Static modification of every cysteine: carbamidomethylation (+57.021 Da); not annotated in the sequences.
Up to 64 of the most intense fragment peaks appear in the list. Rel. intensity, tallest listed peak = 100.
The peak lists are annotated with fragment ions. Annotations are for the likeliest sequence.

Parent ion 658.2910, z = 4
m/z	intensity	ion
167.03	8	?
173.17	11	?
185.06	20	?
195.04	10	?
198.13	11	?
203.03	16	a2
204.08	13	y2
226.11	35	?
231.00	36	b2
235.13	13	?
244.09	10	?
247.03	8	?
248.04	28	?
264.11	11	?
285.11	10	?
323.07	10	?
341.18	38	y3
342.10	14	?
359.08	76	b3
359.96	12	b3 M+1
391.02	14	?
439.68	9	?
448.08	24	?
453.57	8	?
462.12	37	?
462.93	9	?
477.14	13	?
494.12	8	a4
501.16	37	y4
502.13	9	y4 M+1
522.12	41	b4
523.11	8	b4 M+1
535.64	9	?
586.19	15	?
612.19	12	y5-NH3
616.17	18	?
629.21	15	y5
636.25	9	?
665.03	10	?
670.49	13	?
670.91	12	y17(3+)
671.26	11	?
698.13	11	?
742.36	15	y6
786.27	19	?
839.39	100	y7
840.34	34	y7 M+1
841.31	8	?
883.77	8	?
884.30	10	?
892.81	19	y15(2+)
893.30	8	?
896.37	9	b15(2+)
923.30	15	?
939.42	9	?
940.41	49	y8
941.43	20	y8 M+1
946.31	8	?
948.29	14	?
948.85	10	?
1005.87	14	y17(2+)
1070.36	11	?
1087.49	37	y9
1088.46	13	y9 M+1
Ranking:
1) DDQYVPQCDDLGHFTPLQCHGK	99%
Molecular formula: C112H164N32O38S2
Monoisotopic mass: 2629.1326 Da
Mass error: +0.9 ppm
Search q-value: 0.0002
Residues whose order the peaks leave open: P6-Q7, C8-H13, G21-K22

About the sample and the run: Enzymatic digestion was performed using trypsin. Which fragmentation method? HCD. MS2 resolution: low (0.5 m/z tolerance).